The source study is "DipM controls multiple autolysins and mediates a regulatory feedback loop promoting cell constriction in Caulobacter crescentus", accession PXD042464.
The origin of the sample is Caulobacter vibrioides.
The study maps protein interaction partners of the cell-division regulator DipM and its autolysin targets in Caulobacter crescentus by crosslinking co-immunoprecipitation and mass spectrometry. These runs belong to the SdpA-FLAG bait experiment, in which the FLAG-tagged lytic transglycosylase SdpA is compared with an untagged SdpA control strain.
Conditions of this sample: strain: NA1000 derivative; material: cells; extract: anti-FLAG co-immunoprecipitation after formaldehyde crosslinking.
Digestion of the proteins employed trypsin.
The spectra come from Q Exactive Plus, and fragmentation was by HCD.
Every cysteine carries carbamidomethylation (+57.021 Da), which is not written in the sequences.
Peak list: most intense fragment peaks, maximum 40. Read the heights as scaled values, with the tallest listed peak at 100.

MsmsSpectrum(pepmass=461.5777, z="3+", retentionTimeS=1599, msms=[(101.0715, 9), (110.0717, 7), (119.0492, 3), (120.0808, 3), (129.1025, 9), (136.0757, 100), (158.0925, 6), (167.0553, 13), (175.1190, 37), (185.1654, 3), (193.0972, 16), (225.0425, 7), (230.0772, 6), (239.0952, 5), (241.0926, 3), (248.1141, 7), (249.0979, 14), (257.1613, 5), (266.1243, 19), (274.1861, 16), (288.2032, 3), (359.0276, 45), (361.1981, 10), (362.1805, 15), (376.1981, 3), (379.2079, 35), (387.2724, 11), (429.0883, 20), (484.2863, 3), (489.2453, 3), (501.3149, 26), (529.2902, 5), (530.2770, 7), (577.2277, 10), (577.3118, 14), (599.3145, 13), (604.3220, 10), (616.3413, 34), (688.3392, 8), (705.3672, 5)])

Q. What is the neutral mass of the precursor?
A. Evaluating 3 × (m/z − 1.00728) gives 1381.711 Da.

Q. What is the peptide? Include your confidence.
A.
  QHLPAGYDNLVR (confidence 0.99)

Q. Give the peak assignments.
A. [(101.0715, "a1"), (110.0717, "imm(H)"), (136.0757, "imm(Y)"), (158.0925, "y1-NH3"), (175.1190, "y1"), (230.0772, "internal DN"), (248.1141, "b2-H2O"), (249.0979, "b2-NH3"), (257.1613, "y2-NH3"), (266.1243, "b2"), (274.1861, "y2"), (361.1981, "b3-H2O"), (362.1805, "b3-NH3"), (379.2079, "b3"), (387.2724, "y3"), (484.2863, "y4-NH3"), (501.3149, "y4"), (529.2902, "b5-H2O"), (530.2770, "b5-NH3"), (599.3145, "y5-NH3"), (604.3220, "b6"), (616.3413, "y5")]

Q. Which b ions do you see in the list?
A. b2, b3 and b6.